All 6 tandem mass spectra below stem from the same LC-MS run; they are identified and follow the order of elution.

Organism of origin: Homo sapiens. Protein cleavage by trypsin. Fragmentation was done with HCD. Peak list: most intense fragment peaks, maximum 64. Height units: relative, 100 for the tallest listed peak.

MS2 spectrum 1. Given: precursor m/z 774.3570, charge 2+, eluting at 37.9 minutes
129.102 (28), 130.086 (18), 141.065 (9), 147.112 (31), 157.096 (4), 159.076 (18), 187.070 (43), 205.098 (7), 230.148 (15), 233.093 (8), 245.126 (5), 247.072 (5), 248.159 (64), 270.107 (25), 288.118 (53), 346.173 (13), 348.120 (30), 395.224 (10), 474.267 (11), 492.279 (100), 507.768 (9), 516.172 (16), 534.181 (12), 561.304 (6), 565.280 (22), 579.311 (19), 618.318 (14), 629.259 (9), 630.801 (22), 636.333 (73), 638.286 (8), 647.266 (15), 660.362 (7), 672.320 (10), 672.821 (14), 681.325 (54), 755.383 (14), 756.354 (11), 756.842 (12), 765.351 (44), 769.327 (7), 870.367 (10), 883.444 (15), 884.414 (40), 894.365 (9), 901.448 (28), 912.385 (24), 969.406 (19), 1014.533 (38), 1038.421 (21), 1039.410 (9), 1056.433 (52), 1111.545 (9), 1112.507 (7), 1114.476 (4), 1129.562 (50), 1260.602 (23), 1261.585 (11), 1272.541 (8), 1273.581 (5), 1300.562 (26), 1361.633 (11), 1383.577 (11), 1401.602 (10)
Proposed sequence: GETMDLQHGSPFTK - 0.99
Marked peaks: 147.112 [y1 +K], 248.159 [y2 +T], 395.224 [y3 +F], 492.279 [y4 +P], 579.311 [y5 +S], 636.333 [y6 +G], 901.448 [y8 +QH], 1014.533 [y9 +L], 507.768 [y9++], 1129.562 [y10 +D], 565.280 [y10++], 1260.602 [y11 +M], 630.801 [y11++], 1361.633 [y12 +T], 681.325 [y12++], 187.070 [b2 +GE], 288.118 [b3 +T], 534.181 [b5 +MD], 647.266 [b6 +L], 912.385 [b8 +QH], 969.406 [b9 +G], 1056.433 [b10 +S], 1300.562 [b12 +PF], 1401.602 [b13 +T], 129.102 [y1-H2O], 130.086 [y1-NH3], 230.148 [y2-H2O], 474.267 [y4-H2O], 561.304 [y5-H2O], 618.318 [y6-H2O], 755.383 [y7-H2O], 756.354 [y7-NH3], 883.444 [y8-H2O], 884.414 [y8-NH3], 1111.545 [y10-H2O], 672.320 [y12-H2O++], 672.821 [y12-NH3++], 270.107 [b3-H2O], 516.172 [b5-H2O], 629.259 [b6-H2O], 894.365 [b8-H2O], 1038.421 [b10-H2O], 1039.410 [b10-NH3], 1383.577 [b13-H2O], 159.076 [a2], 765.351 [parent-H2O++], 205.098 [TM-CO internal], 233.093 [TM internal], 245.126 [PF internal], 247.072 [MD internal], 346.173 [PFT internal], 348.120 [TMD internal]

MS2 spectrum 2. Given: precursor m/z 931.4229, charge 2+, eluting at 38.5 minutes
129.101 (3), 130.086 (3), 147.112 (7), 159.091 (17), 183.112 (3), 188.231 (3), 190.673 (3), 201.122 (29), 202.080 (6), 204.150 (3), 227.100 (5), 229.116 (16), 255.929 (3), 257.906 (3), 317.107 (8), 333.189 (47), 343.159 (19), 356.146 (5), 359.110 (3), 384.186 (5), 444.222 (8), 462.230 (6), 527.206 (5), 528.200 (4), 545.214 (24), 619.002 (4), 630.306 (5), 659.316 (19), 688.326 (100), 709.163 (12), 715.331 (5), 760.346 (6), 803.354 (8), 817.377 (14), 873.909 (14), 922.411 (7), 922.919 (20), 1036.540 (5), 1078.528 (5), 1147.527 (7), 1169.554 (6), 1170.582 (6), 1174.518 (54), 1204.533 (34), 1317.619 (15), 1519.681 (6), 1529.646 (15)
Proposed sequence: DLNSDIGTDKDPEQ(deam)WK - 0.99
Marked peaks: 147.112 [y1 +K], 333.189 [y2 +W], 462.230 [y3 +Q(deam)], 688.326 [y5 +PE], 803.354 [y6 +D], 1147.527 [y9 +TDK], 1204.533 [y10 +G], 1317.619 [y11 +I], 659.316 [y11++], 1519.681 [y13 +SD], 760.346 [y13++], 817.377 [y14++ +N], 873.909 [y15++ +L], 229.116 [b2 +DL], 343.159 [b3 +N], 545.214 [b5 +SD], 715.331 [b7 +IG], 1174.518 [b11], 1529.646 [b14 +PEQ(deam)], 129.101 [y1-H2O], 130.086 [y1-NH3], 444.222 [y3-H2O], 527.206 [b5-H2O], 528.200 [b5-NH3], 201.122 [a2], 922.411 [parent-H2O++], 922.919 [parent-NH3++], 202.080 [NS internal], 227.100 [PE internal], 317.107 [NSD internal], 356.146 [PEQ(deam) internal], 159.091 [imm. W]

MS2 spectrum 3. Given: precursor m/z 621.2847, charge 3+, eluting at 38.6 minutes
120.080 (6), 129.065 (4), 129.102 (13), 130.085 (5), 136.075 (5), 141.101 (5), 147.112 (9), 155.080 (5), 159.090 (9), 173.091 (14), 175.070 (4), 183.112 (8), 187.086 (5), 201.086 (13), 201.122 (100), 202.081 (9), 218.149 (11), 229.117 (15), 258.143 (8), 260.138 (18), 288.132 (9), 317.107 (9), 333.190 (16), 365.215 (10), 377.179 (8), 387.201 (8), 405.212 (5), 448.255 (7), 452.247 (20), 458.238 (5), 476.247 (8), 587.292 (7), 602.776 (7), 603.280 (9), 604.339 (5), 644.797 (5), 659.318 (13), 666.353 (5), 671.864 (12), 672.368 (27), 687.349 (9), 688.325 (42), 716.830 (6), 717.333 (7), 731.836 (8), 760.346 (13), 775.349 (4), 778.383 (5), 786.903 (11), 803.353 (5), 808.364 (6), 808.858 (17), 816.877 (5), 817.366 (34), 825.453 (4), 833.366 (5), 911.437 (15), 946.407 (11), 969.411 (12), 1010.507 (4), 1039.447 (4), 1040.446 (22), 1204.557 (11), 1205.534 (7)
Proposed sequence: DLNSDIGTDKDPEQ(deam)WK - 0.99
Marked peaks: 147.112 [y1 +K], 333.190 [y2 +W], 688.325 [y5 +PEQ(deam)], 803.353 [y6 +D], 602.776 [y10++], 659.318 [y11++ +I], 716.830 [y12++ +D], 760.346 [y13++ +S], 817.366 [y14++ +N], 229.117 [b2 +DL], 129.102 [y1-H2O], 130.085 [y1-NH3], 808.364 [y14-H2O++], 808.858 [y14-NH3++], 201.122 [a2], 202.081 [NS internal], 317.107 [NSD internal], 159.090 [imm. W], 603.280 [y10++ M+1], 717.333 [y12++ M+1]

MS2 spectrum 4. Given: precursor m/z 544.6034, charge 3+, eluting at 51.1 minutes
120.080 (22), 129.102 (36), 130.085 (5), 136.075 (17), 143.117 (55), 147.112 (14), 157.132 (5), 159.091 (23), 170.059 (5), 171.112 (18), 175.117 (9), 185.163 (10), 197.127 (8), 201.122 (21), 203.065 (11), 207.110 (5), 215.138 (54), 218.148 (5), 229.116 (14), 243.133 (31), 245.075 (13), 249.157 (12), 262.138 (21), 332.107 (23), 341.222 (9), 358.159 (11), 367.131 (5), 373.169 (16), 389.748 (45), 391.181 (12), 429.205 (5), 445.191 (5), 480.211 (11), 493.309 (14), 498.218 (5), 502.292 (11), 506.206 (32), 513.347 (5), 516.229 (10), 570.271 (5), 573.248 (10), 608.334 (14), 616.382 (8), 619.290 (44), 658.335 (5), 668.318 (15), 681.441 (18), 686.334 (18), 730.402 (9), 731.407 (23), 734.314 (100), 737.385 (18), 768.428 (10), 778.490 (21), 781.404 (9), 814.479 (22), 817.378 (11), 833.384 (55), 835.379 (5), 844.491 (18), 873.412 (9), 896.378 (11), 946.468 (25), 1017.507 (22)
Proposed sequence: GLSDELALVDLDEDK - 0.99
Marked peaks: 147.112 [y1 +K], 262.138 [y2 +D], 391.181 [y3 +E], 506.206 [y4 +D], 619.290 [y5 +L], 734.314 [y6 +D], 833.384 [y7 +V], 946.468 [y8 +L], 1017.507 [y9 +A], 171.112 [b2 +GL], 373.169 [b4 +SD], 686.334 [b7 +ELA], 129.102 [y1-H2O], 130.085 [y1-NH3], 668.318 [b7-H2O], 781.404 [b8-H2O], 143.117 [a2], 658.335 [a7], 201.122 [LS internal], 203.065 [SD internal], 215.138 [EL-CO internal], 229.116 [DL internal], 243.133 [EL internal], 245.075 [DE internal], 332.107 [SDE internal], 358.159 [DEL internal], 445.191 [LSDE internal]

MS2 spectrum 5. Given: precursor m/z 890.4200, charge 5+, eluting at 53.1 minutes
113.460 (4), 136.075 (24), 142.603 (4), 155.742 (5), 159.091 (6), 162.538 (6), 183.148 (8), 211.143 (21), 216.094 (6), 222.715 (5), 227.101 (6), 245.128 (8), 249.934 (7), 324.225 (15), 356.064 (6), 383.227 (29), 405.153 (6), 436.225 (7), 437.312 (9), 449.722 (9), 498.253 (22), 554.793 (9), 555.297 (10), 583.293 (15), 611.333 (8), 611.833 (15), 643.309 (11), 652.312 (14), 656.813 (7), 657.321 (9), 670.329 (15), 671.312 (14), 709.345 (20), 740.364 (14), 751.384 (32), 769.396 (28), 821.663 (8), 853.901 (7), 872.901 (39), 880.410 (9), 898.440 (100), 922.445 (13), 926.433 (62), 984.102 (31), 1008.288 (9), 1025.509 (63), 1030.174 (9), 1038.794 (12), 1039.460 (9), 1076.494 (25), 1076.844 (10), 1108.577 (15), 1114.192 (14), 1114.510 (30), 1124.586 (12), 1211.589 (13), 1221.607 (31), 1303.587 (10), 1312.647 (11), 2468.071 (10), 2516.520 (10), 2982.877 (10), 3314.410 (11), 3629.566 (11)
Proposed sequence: NLHAFSVEPLLIYPTHYTGDDGYVSDTETSVVWNNEHVK via the M+1 peak - 0.90
Marked peaks: 740.364 [y6], 926.433 [y7 +W], 1025.509 [y8 +V], 1124.586 [y9 +V], 1312.647 [y11 +TS], 872.901 [y15++], 922.445 [y16++ +V], 984.102 [y26+++], 436.225 [b4], 583.293 [b5 +F], 670.329 [b6 +S], 769.396 [b7 +V], 898.440 [b8 +E], 449.722 [b8++], 498.253 [b9++ +P], 1108.577 [b10 +L], 554.793 [b10++], 611.333 [b11++ +L], 652.312 [b6-H2O], 751.384 [b7-H2O], 555.297 [a5], 183.148 [PL-CO internal], 211.143 [PL internal], 227.101 [EP internal], 324.225 [PLL internal], 437.312 [PLLI internal], 136.075 [imm. Y], 159.091 [imm. W], 611.833 [b11++ M+1]

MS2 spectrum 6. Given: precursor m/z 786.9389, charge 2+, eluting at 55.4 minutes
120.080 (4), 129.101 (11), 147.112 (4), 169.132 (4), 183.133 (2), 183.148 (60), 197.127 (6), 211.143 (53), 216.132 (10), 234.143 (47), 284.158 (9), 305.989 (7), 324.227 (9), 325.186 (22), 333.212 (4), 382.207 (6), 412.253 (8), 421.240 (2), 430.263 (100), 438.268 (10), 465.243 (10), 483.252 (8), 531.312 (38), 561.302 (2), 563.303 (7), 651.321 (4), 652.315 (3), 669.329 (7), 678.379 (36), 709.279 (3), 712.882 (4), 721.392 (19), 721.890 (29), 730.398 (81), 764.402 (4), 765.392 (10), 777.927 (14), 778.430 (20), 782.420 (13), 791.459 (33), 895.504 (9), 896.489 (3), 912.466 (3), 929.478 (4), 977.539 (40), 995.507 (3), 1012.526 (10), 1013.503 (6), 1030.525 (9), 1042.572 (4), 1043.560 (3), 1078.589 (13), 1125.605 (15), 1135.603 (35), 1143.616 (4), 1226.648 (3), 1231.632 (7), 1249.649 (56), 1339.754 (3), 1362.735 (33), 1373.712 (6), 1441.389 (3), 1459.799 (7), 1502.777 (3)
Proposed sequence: IPLNGTWLFTPVSK - 0.99
Marked peaks: 147.112 [y1 +K], 234.143 [y2 +S], 333.212 [y3 +V], 430.263 [y4 +P], 531.312 [y5 +T], 678.379 [y6 +F], 791.459 [y7 +L], 977.539 [y8 +W], 1078.589 [y9 +T], 1135.603 [y10 +G], 1249.649 [y11 +N], 1362.735 [y12 +L], 1459.799 [y13 +P], 730.398 [y13++], 211.143 [b2 +IP], 324.227 [b3 +L], 438.268 [b4 +N], 782.420 [b7 +GTW], 895.504 [b8 +L], 1042.572 [b9 +F], 1143.616 [b10 +T], 129.101 [y1-H2O], 216.132 [y2-H2O], 412.253 [y4-H2O], 1231.632 [y11-H2O], 721.392 [y13-H2O++], 721.890 [y13-NH3++], 421.240 [b4-NH3], 764.402 [b7-H2O], 765.392 [b7-NH3], 1125.605 [b10-H2O], 183.148 [a2], 777.927 [parent-H2O++], 778.430 [parent-NH3++], 169.132 [PV-CO internal], 197.127 [PV internal], 284.158 [PVS internal], 325.186 [PLN internal], 382.207 [PLNG internal], 483.252 [PLNGT internal], 669.329 [PLNGTW internal], 120.080 [imm. F]